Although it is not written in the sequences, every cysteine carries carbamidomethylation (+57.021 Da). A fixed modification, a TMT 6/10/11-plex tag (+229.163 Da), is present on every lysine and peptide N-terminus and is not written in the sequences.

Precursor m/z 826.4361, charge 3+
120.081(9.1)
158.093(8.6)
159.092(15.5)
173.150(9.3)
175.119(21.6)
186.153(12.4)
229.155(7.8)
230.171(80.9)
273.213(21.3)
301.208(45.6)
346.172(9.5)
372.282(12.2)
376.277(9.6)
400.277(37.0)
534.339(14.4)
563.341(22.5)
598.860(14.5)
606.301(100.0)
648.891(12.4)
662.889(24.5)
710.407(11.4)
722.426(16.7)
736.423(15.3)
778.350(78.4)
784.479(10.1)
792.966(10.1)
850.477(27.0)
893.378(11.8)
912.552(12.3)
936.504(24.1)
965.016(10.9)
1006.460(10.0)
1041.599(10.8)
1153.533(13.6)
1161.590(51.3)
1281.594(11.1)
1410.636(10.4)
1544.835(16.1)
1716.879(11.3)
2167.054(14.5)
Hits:
#1 AVYFKEQFLDGDGWTSR (prob. 0.99)
Chemical formula: C109[13C]8H171N25[15N]2O32
Share of listed intensity explained: 78%
Bonds covered: 13 of 16
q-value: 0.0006
Source protein: Calreticulin (CALR, P27797)
Residues: 20-36
Neutral mass: 2476.286 Da
Assigned peaks: 120.08 = immonium F; 158.09 = y1-NH3+; 159.09 = immonium W; 175.12 = y1+; 230.17 = tag ion; 273.21 = a1+; 301.21 = b1+; 346.17 = y3-NH3+; 372.28 = a2+; 400.28 = b2+; 534.34 = b5++; 563.34 = b3+; 598.86 = b6++; 606.30 = y5+; 662.89 = b7++; 710.41 = b4+; 736.42 = b8++; 778.35 = y7+; 792.97 = b9++; 850.48 = b10++; 893.38 = y8+; 936.50 = b12++; 965.02 = b13++; 1006.46 = y9+; 1153.53 = y10+; 1281.59 = y11+; 1410.64 = y12+

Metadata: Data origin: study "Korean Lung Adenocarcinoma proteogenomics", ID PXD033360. The sample was taken from Homo sapiens. The proteins had been digested by trypsin. Tandem mass spectra were obtained on Q Exactive by means of HCD fragmentation.